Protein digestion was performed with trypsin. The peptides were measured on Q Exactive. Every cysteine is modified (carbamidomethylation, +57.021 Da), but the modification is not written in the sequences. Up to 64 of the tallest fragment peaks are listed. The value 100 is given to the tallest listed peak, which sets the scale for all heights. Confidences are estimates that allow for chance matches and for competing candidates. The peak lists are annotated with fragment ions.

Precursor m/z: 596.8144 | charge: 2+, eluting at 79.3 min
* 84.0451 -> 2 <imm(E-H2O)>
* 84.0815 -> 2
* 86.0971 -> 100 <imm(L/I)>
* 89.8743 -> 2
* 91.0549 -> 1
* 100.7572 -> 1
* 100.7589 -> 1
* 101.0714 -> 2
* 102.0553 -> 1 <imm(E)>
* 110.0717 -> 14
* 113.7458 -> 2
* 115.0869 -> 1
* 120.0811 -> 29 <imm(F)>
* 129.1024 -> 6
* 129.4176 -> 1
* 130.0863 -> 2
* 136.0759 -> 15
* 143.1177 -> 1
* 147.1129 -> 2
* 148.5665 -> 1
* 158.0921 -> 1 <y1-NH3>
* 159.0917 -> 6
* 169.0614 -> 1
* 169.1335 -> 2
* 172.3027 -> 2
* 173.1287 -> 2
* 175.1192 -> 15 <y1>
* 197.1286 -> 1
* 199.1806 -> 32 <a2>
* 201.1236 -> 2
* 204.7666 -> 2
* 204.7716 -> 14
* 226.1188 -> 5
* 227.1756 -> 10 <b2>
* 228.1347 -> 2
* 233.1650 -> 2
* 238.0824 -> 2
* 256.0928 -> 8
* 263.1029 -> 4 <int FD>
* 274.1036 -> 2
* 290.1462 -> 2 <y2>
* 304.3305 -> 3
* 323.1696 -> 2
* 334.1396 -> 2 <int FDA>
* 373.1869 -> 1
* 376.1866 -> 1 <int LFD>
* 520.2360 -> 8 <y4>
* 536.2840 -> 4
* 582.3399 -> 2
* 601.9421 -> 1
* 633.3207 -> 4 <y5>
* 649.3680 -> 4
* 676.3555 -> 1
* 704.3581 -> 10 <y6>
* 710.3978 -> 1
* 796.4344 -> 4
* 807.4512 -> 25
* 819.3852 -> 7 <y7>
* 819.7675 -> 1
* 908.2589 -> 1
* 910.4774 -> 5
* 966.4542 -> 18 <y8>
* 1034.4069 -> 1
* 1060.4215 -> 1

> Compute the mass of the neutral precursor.
First m/z − 1.00728, then × 2: 1191.614 Da.

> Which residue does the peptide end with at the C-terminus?
Arginine, i.e. R.

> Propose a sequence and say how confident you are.
- LLFDALTEDR (confidence 0.99)

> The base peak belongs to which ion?
m/z 86.0971, ion imm(L/I), the immonium ion of leucine or isoleucine.

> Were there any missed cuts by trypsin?
None present.

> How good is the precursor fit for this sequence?
Referenced to the computed m/z of 596.8141, the error is +0.6 ppm.